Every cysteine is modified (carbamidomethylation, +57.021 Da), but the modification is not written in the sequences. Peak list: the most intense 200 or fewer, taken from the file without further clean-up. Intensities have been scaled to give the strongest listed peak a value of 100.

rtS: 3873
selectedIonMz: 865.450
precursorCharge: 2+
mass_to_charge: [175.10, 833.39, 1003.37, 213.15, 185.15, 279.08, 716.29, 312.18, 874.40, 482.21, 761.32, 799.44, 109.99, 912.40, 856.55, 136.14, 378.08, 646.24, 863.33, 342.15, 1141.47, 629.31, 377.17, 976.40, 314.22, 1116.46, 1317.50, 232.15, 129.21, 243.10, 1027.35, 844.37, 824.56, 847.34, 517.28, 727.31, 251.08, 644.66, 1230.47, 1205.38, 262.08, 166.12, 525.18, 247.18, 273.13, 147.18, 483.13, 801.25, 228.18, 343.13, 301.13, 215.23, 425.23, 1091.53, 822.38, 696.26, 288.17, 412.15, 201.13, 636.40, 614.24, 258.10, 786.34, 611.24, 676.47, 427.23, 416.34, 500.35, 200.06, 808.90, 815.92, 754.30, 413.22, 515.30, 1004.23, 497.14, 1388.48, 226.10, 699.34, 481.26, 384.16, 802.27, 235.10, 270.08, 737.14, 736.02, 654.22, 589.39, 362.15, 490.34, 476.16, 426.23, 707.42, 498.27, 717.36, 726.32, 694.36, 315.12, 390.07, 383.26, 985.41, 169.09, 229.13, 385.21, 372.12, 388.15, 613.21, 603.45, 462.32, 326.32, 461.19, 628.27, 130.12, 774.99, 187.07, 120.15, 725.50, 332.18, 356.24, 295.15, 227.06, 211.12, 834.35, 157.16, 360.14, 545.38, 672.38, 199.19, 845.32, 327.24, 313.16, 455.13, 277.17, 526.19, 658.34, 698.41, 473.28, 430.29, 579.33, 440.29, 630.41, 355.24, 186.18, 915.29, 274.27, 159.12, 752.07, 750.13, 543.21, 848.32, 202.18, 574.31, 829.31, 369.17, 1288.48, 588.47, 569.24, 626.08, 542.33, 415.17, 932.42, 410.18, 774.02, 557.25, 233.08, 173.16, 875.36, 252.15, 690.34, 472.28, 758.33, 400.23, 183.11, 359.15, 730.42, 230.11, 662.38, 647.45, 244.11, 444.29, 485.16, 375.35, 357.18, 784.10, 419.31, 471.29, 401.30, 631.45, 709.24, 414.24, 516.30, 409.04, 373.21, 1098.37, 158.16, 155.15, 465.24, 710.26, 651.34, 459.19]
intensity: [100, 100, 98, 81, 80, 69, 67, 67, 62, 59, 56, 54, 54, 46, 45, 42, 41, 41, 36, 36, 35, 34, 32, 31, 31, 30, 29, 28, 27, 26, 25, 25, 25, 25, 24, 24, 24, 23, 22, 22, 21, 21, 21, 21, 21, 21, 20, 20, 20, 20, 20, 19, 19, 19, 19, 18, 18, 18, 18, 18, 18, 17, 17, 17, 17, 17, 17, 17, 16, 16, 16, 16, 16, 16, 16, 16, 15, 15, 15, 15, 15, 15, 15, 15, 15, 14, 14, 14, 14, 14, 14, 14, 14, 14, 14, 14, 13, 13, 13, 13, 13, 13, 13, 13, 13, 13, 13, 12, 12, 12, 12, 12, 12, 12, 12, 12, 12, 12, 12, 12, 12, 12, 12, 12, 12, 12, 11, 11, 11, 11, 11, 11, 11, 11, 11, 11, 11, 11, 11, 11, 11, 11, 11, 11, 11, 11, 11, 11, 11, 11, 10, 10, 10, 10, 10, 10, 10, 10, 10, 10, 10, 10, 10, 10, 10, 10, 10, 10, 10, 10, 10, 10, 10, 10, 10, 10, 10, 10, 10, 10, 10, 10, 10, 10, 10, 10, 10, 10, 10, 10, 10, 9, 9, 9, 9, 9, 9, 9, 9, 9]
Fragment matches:
- y1+, 175.10
- a2+, 185.15
- b2+, 213.15
- y2+, 288.17
- a3+, 314.22
- b3+, 342.15
- b4+, 413.22
- b5-H2O+, 482.21
- b5-H2O+ M+1, 483.13
- y4+, 517.28
- b6+, 614.24
- y5-H2O+, 628.27
- y5-NH3+, 629.31
- y5-NH3+ M+1, 630.41
- y5+, 646.24
- b7+, 727.31
- y6+, 761.32
- p-H2O++, 856.55
- y7+, 874.40
- y7+ M+1, 875.36
- y8+, 1003.37
- y8+ M+1, 1004.23
- y9+, 1116.46
First choice: VLEASNLEIDETQIR [99%]
Theoretical neutral mass: 1728.8894 Da
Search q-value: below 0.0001
From protein: Uncharacterized protein (SPN3US_0014, G5DEA7)
Species: Salmonella phage
Observed mass: 1728.885 Da
Order taken from the database: V1-L2, S5-N6, T12-Q13

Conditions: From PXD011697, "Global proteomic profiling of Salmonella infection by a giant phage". This one is from Salmonella phage SPN3US. Protein digestion was performed with trypsin. The spectra were recorded on Orbitrap Fusion Lumos. Fragments were measured at unit resolution, so match them within 0.5 m/z.